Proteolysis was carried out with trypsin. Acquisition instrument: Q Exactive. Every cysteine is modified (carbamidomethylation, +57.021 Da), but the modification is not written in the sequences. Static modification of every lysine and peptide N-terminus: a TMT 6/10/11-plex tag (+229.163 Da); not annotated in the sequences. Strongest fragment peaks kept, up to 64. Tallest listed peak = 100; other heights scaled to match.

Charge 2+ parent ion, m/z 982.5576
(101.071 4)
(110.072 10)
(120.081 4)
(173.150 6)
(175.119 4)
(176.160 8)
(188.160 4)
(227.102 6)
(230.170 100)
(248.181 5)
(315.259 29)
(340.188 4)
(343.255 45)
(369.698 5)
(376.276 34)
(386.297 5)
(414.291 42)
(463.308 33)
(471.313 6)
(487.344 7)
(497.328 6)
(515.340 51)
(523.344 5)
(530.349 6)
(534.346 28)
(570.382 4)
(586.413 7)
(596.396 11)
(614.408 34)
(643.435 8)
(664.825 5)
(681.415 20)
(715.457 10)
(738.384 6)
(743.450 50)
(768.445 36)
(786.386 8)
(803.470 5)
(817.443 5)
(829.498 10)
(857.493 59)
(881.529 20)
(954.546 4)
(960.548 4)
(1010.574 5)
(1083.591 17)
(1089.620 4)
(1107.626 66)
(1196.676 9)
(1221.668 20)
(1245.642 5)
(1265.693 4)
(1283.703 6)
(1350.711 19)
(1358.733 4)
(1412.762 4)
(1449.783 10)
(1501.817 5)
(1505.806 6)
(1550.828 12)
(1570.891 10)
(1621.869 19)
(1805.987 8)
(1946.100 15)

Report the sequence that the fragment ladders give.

The precursor ion (m/z 982.5576, charge 2+) has a neutral mass of 1963.101 Da.

y ions, from the C-terminus, starting at water plus a proton (19.018):
y1 376.276: +357.258 = K(+229.16)
y2 463.308: +87.032 = S
y3 534.346: +71.038 = A
y4 681.415: +147.069 = F
y5 768.445: +87.030 = S
y6 881.529: +113.084 = L/I
y7 1010.574: +129.045 = E
y8 1107.626: +97.052 = P
y9 1221.668: +114.042 = N
y10 1350.711: +129.043 = E
y11 1449.783: +99.072 = V
y12 1550.828: +101.045 = T
y13 1621.869: +71.041 = A
MH+ exceeds the last y ion by 342.24, corresponding to L/I with the terminal +229.16

Starting from a proton (1.007), the b series reads from the N-terminus:
b1 343.255: +342.248 = L/I with the terminal +229.16
b2 414.291: +71.036 = A
b3 515.340: +101.049 = T
b4 614.408: +99.068 = V
b5 743.450: +129.042 = E
b6 857.493: +114.043 = N
b7 954.546: +97.053 = P
b8 1083.591: +129.045 = E
b9 1196.676: +113.085 = L/I
b10 1283.703: +87.027 = S
b12 1501.817: +218.114 = a gap that could be A + F
From the final b ion to the full peptide (MH+, water subtracted): 444.28 = a gap that could be K(+229.16) + S

Peptide matched to the spectrum: IATVENPELSFASK, computed mass 1963.103 Da. Telling L from I takes more than these masses.

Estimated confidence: 0.99
Marked peaks:
imm. F	120.081
int PE	227.102
intact tag	230.170
a1	315.259
int PEL	340.188
b1	343.255
y1	376.276
a2	386.297
b2	414.291
y2	463.308
a3	487.344
b3-H2O	497.328
b3	515.340
y3	534.346
a4	586.413
b4-H2O	596.396
b4	614.408
y4	681.415
a5	715.457
b5	743.450
y5	768.445
a6	829.498
b6	857.493
y6	881.529
b7	954.546
y7	1010.574
b8	1083.591
y8-H2O	1089.620
y8	1107.626
b9	1196.676
y9	1221.668
b10-H2O	1265.693
b10	1283.703
y10	1350.711
b11-H2O	1412.762
y11	1449.783
b12	1501.817
y12	1550.828
y13	1621.869